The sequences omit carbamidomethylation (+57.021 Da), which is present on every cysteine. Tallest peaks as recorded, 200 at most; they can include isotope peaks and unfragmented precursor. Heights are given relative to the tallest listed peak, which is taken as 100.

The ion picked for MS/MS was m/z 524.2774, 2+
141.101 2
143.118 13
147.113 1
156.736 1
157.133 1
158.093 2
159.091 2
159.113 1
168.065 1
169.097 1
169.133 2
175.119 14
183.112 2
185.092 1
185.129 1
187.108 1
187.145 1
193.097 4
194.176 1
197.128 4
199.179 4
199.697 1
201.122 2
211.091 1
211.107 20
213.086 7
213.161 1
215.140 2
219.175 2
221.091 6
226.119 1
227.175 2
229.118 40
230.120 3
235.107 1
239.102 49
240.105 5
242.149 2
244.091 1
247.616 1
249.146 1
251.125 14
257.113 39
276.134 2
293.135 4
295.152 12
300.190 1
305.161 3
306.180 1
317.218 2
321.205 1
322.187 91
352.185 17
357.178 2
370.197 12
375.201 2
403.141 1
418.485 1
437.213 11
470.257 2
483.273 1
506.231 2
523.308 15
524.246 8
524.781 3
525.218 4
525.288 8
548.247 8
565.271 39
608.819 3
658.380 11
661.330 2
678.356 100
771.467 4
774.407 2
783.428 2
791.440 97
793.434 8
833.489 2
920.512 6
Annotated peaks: 175.119 (y1) | 322.187 (y2) | 437.213 (y3) | 565.271 (y4) | 678.356 (y5) | 791.440 (y6) | 257.113 (b2) | 370.197 (b3) | 158.093 (y1-NH3) | 305.161 (y2-NH3) | 548.247 (y4-NH3) | 661.330 (y5-NH3) | 774.407 (y6-NH3) | 239.102 (b2-H2O) | 352.185 (b3-H2O) | 229.118 (a2) | 187.145 (internal-TL-CO) | 197.128 (internal-TL-H2O) | 199.179 (internal-LL-CO) | 215.140 (internal-TL) | 227.175 (internal-LL) | 242.149 (internal-LQ) | 244.091 (internal-QD) | 357.178 (internal-LQD) | 470.257 (internal-LLQD) | 230.120 (a2+i) | 240.105 (b2-H2O+i)
Matches:
#1 [+26.0157]-ETLLQDFR 0.85
Precursor mass error: +0.6 ppm
Bond coverage: 6 of 7
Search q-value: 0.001
Source protein: Protein AMBP (AMBP, P02760)
Residues: 159-166
Protein's organism: Homo sapiens
Measured neutral mass: 1046.540 Da
Residues the ladder does not order: E1-T2

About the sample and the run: Species sampled: Homo sapiens. Sample conditions: material: kidney glomeruli (laser-microdissected, FFPE biopsy); clinical group: membranous nephropathy. Proteolytic enzyme: trypsin. Which instrument? Q Exactive.